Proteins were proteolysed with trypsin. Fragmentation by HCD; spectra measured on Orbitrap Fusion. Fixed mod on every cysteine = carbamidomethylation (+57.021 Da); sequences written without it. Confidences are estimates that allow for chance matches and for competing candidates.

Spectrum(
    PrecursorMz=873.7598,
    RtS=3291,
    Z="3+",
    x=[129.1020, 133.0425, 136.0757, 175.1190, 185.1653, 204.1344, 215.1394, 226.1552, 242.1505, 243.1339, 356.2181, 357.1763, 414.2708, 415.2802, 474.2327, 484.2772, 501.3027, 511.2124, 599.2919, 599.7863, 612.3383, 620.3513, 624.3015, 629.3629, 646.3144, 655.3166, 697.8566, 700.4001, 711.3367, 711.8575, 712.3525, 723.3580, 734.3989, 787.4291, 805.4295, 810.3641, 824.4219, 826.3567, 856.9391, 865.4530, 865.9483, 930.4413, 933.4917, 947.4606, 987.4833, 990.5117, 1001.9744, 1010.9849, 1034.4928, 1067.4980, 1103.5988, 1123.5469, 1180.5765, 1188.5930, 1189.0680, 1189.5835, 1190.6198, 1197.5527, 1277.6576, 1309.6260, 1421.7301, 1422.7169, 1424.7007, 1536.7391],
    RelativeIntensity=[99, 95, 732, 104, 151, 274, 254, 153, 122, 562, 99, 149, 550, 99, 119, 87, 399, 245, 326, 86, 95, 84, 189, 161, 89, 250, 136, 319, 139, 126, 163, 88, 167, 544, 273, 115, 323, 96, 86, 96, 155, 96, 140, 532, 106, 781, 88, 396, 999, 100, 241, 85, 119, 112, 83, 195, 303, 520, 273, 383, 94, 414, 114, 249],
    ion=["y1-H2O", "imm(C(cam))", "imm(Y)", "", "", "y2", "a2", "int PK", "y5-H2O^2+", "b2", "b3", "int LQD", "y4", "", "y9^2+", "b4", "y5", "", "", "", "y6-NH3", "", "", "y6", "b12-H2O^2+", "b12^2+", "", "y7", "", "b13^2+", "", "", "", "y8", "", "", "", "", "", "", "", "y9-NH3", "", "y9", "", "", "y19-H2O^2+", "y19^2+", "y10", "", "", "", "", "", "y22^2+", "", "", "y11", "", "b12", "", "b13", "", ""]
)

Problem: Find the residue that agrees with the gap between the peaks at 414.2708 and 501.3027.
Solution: A residue mass of 87.0320, that of serine (S), matches the observed gap of 87.0319.

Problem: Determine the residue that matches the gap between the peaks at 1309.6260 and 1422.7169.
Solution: Here the gap is 113.0909, a match for leucine or isoleucine (L/I) with its residue mass of 113.0841.

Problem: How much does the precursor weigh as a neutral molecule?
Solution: The m/z less the proton mass (1.00728), all multiplied by 3, is 2618.258 Da.

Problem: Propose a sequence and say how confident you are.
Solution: LELQDPKPSDEGLYSCSAQSPLGK
Estimated probability: 99%